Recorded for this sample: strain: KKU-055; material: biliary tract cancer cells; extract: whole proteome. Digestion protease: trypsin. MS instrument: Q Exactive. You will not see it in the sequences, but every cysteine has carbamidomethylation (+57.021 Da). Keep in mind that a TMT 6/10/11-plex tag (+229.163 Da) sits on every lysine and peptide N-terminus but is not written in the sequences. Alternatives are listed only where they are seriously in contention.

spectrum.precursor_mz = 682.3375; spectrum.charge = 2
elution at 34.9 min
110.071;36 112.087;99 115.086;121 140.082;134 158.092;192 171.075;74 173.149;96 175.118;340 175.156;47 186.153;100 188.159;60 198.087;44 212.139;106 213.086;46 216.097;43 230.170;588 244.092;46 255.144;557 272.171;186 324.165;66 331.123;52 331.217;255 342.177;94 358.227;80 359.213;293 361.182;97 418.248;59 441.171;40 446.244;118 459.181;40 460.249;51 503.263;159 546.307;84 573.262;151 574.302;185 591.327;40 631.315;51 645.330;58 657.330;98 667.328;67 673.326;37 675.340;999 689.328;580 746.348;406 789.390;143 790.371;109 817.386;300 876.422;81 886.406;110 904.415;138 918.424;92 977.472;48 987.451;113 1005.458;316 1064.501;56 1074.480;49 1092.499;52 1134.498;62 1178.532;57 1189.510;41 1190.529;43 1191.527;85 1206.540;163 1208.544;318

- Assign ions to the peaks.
  175.118: y1
272.171: y2
460.249: y4
675.340: y7
790.371: y8
918.424: y10
359.213: b1
446.244: b2
503.263: b3
574.302: b4
689.328: b5
746.348: b6
817.386: b7
904.415: b8
1005.458: b9
1092.499: b10
158.092: y1-NH3
255.144: y2-NH3
342.177: y3-NH3
657.330: y7-H2O
886.406: b8-H2O
987.451: b9-H2O
1074.480: b10-H2O
331.217: a1
418.248: a2
546.307: a4
789.390: a7
876.422: a8
977.472: a9
1064.501: a10
673.326: parent-H2O++
198.087: int(SGA-H2O)
216.097: int(SGA)
244.092: int(GAD)
331.123: int(SGAD)
112.087: R-NH3 immonium
230.170: tag ion

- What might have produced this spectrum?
  ESGADGASTSPR
Estimated confidence: 0.99
Alternative assignments: none found

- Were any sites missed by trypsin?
  Missed cleavages: none.